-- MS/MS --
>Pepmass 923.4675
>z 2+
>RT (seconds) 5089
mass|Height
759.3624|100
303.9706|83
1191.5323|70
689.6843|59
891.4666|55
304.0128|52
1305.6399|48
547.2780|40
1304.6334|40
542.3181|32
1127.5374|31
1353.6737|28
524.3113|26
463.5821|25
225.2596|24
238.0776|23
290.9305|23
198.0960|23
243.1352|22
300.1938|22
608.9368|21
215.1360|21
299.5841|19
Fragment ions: [(215.1360, "a2"), (243.1352, "b2"), (300.1938, "internal LSV"), (524.3113, "b5-H2O"), (542.3181, "b5"), (547.2780, "y4"), (759.3624, "y6"), (891.4666, "precursor-CH4SO++"), (1127.5374, "y10-CH4SO"), (1191.5323, "y10"), (1304.6334, "y11"), (1305.6399, "y11 13C")]
Likeliest peptide: ELSVLLGM(+15.99)LDPDERDK (fairly confident, 90%)
PTMs: oxidation on M8
Elemental formula: C78H132N20O29S
Mass error: +0.8 ppm
Share of listed intensity explained: 57%
Bond coverage: 5 of 15
Taxon: Danio rerio
Measured neutral mass: 1844.920 Da

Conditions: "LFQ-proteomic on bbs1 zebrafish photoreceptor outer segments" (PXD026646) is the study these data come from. Taxonomy: Danio rerio. Experimental condition: material: photoreceptor outer segments (retina); genotype: bbs1 knockout; time: adult, 5 months; extract: sucrose gradient enriched outer segments. Proteins were subjected to digestion with trypsin. Acquisition details: instrument Q Exactive HF, fragmentation HCD.